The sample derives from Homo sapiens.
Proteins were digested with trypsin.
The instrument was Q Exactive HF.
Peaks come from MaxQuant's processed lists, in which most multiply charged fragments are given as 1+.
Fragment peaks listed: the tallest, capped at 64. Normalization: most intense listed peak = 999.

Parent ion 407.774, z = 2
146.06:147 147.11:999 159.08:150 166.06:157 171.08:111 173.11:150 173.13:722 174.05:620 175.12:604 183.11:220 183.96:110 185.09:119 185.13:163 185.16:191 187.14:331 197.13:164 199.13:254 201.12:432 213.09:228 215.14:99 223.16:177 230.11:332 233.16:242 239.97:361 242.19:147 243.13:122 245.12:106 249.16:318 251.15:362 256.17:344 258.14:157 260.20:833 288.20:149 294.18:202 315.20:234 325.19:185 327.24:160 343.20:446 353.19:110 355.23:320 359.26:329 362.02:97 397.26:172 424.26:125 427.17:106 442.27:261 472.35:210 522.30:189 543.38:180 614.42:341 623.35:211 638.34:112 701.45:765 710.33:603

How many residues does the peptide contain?
Peptide length = 8 residues.

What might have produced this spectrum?
LSAAIVLK [0.99]

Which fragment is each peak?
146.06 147 ?
147.11 999 y1
159.08 150 ?
166.06 157 ?
171.08 111 ?
173.11 150 ?
173.13 722 a2
174.05 620 ?
175.12 604 ?
183.11 220 b2-H2O
183.96 110 ?
185.09 119 ?
185.13 163 ?
185.16 191 ?
187.14 331 ?
197.13 164 ?
199.13 254 ?
201.12 432 b2
213.09 228 ?
215.14 99 ?
223.16 177 ?
230.11 332 int SAA
233.16 242 ?
239.97 361 ?
242.19 147 y2-H2O
243.13 122 ?
245.12 106 ?
249.16 318 ?
251.15 362 ?
256.17 344 int AAI
258.14 157 ?
260.20 833 y2
288.20 149 ?
294.18 202 ?
315.20 234 a4
325.19 185 b4-H2O
327.24 160 ?
343.20 446 b4
353.19 110 ?
355.23 320 int AAIV
359.26 329 y3
362.02 97 ?
397.26 172 ?
424.26 125 ?
427.17 106 ?
442.27 261 ?
472.35 210 y4
522.30 189 ?
543.38 180 y5
614.42 341 y6
623.35 211 ?
638.34 112 ?
701.45 765 y7
710.33 603 ?

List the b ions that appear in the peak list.
b2 and b4.

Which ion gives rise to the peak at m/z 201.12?
The peak at m/z 201.12 is assigned to b2, which represents the first 2 residues (LS), charge 1+.

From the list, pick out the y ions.
y1, y2, y3, y4, y5, y6 and y7.